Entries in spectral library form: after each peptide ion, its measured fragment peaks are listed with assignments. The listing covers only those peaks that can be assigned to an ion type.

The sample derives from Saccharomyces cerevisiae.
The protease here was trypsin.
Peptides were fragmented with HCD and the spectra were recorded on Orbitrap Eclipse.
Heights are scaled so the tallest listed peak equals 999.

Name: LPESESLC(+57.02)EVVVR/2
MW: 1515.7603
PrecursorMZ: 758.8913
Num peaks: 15
175.119 341 y1
183.150 253 a2
211.145 198 b2
314.136 164 PES internal
340.188 144 b3
373.257 181 y3
693.342 303 y12-H2O++
702.347 831 y12++
761.399 566 y6
874.482 374 y7
961.515 876 y8
1090.557 365 y9
1177.591 999 y10
1306.633 738 y11
1403.688 156 y12
Assignment confidence: 99%

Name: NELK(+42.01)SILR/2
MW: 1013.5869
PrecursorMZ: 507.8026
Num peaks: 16
102.055 73 immonium E
126.091 570 immonium K(ac)-NH3
175.119 388 y1
201.124 75 SI internal
216.099 367 a2
226.083 190 b2-H2O
244.094 454 b2
256.203 155 LK(+42.01)-CO internal
284.198 100 LK(+42.01) internal
288.204 156 y2
357.178 158 b3
386.260 64 y6++
401.288 123 y3
488.321 906 y4
658.427 872 y5
771.511 999 y6
Assignment confidence: 99%

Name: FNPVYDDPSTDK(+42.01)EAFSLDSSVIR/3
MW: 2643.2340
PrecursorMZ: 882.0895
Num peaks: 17
169.134 230 PV-CO internal
175.120 248 y1
197.129 113 PV internal
245.093 128 b2-NH3
262.119 412 b2
359.173 122 b3
458.242 136 b4
475.220 180 PVYD internal
561.337 384 y5
590.248 313 PVYDD internal
676.363 528 y6
700.317 179 PSTDK(+42.01)E internal
789.448 418 y7
876.480 999 y8
1023.549 812 y9
1094.585 586 y10
1223.630 362 y11
Assignment confidence: 99%

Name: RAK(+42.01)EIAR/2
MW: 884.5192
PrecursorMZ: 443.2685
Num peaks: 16
112.087 34 immonium R-NH3
126.091 999 immonium K(ac)-NH3
143.118 73 immonium K(ac)
158.092 98 y1-NH3
175.119 390 y1
229.130 35 y2-NH3
359.242 49 y3
434.754 241 p-NH3++
510.268 39 b4-NH3
527.294 154 b4
612.383 45 a5
640.378 66 b5
658.389 56 y5
683.419 52 a6
711.415 62 b6
729.427 103 y6
Assignment confidence: 99%

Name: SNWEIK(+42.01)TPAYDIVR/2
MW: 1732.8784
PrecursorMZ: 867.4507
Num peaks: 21
159.092 385 immonium W
175.120 151 y1
202.083 170 b2
284.198 68 IK(+42.01) internal
316.130 190 WE internal
371.136 76 b3-NH3
387.273 146 y3
388.163 230 b3
489.210 49 a4
500.179 117 b4-NH3
502.300 47 y4
517.205 252 b4
630.289 64 b5
665.362 56 y5
833.453 999 y7
934.500 663 y8
1086.596 47 y9-H2O
1104.605 784 y9
1217.692 495 y10
1328.724 60 y11-H2O
1346.734 252 y11
Assignment confidence: 99%